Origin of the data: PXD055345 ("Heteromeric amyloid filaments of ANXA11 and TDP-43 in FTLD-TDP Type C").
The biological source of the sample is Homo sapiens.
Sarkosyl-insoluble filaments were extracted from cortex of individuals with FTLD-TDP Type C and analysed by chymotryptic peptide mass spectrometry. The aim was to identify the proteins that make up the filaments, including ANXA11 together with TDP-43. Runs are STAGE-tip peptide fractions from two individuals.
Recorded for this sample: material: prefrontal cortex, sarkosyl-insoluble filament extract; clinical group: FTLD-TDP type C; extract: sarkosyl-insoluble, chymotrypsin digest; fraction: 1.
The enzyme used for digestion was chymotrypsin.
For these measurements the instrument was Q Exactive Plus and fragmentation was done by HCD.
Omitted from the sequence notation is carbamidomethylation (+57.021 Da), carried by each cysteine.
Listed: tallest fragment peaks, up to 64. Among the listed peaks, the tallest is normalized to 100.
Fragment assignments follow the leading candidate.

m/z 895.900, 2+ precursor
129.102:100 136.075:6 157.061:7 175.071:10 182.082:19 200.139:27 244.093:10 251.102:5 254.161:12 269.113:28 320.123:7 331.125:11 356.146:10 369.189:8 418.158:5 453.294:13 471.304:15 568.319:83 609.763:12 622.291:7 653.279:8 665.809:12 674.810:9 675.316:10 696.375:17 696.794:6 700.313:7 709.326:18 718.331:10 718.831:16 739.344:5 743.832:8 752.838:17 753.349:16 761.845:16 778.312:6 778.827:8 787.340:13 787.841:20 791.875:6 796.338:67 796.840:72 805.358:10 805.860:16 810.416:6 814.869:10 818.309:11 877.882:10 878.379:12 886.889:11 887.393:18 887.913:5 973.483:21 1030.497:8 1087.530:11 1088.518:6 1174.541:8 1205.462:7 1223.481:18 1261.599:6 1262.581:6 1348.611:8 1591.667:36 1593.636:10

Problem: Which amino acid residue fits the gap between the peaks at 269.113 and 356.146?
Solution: Observed 87.033, residue mass 87.032, matched to serine (S).

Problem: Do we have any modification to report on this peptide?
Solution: Yes. Modification entry: deamidation on N5.

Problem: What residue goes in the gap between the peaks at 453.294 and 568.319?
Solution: A gap of 115.025 fits asparagine (N) with deamidation, residue mass 115.027.

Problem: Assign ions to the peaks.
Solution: 136.08 [imm Y], 157.06 [int(SS-H2O)], 175.07 [int(SS)], 182.08 [y1], 200.14 [b2], 244.09 [int(N[Deamidated]Q)], 251.10 [y2-H2O], 254.16 [int(PR)], 269.11 [y2], 356.15 [y3], 369.19 [int(PRN[Deamidated])], 453.29 [b4], 568.32 [b5], 622.29 [b13-H2O++], 665.81 [b14-H2O++], 674.81 [b14++], 675.32 [b14++ M+1], 696.38 [b6], 709.33 [b15-H2O++], 718.33 [b15++], 718.83 [b15++ M+1], 752.84 [b16-H2O++], 753.35 [b16-NH3++], 761.85 [b16++], 787.34 [y16-H2O++], 787.84 [y16-H2O++ M+1], 796.34 [y16++], 796.84 [b17-NH3++], 805.36 [b17++], 805.86 [b17++ M+1], 810.42 [b8], 818.31 [y9], 886.89 [parent-H2O++], 887.39 [parent-NH3++], 973.48 [b9], 1030.50 [b10], 1087.53 [b11], 1174.54 [b12], 1205.46 [y13-H2O], 1223.48 [y13], 1261.60 [b13], 1348.61 [b14], 1591.67 [y16]

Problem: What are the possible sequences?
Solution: AKPRN[Deamidated]QGGYGGSSSSSSY
ID confidence: 90%
Next best: AKPRNQ[Deamidated]GGYGGSSSSSSY [5%]; AKPR[Deamidated]NQGGYGGSSSSSSY [5%]

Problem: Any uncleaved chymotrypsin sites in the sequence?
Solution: 1 missed: after Y9.

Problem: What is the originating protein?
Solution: Heterogeneous nuclear ribonucleoprotein A1 (HNRNPA1, P09651), residues 349 to 366 (other genes whose proteins hold it: 1).

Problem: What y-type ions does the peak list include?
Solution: y1, y2, y3, y9, y13 and y16.